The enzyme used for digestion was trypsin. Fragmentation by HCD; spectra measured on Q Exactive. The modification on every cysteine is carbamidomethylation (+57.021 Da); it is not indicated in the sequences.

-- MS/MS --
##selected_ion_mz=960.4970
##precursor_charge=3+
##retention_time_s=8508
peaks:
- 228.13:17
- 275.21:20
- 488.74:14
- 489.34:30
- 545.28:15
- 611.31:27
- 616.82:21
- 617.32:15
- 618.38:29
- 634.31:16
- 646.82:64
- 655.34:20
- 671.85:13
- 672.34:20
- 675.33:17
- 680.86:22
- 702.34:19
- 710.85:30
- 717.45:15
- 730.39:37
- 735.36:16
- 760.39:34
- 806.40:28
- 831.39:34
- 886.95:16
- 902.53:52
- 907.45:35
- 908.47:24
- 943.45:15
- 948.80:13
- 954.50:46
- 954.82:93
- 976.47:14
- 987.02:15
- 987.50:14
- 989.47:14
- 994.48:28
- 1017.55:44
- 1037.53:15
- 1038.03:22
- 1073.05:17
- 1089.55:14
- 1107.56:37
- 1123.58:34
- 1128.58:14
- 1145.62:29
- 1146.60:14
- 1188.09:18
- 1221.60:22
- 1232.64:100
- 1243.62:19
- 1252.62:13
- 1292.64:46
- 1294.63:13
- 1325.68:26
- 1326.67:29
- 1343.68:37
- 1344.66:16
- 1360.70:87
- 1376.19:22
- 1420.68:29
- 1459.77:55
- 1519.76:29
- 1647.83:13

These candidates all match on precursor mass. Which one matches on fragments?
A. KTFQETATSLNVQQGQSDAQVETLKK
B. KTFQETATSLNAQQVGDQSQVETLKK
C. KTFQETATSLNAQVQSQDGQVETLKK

C

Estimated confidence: very high, 99%
Explained peaks: 228.13 internal LN | 275.21 y2 | 488.74 b9-H2O++ | 489.34 y4 | 545.28 b10-H2O++ | 611.31 b11++ | 616.82 y11++ | 618.38 y5 | 634.31 b5 | 646.82 b12++ | 671.85 y12-H2O++ | 672.34 y12-NH3++ | 680.86 y12++ | 702.34 b13-NH3++ | 710.85 b13++ | 717.45 y6 | 730.39 y13++ | 735.36 b6 | 760.39 b14++ | 806.40 b7 | 886.95 y16++ | 902.53 y8 | 907.45 b8 | 954.50 precursor-H2O+++ | 954.82 precursor-NH3+++ | 976.47 b9-H2O | 987.02 y18++ | 989.47 b18++ | 994.48 b9 | 1017.55 y9 | 1037.53 y19++ | 1038.03 y19++ M+1 | 1073.05 y20++ | 1089.55 b10-H2O | 1107.56 b10 | 1123.58 y21++ | 1128.58 y10-NH3 | 1145.62 y10 | 1188.09 y22++ | 1221.60 b11 | 1232.64 y11 | 1243.62 y23-NH3++ | 1292.64 b12 | 1294.63 b24-NH3++ | 1325.68 y24++ | 1343.68 y12-NH3 | 1360.70 y12 | 1376.19 y25++ | 1420.68 b13 | 1459.77 y13 | 1519.76 b14 | 1647.83 b15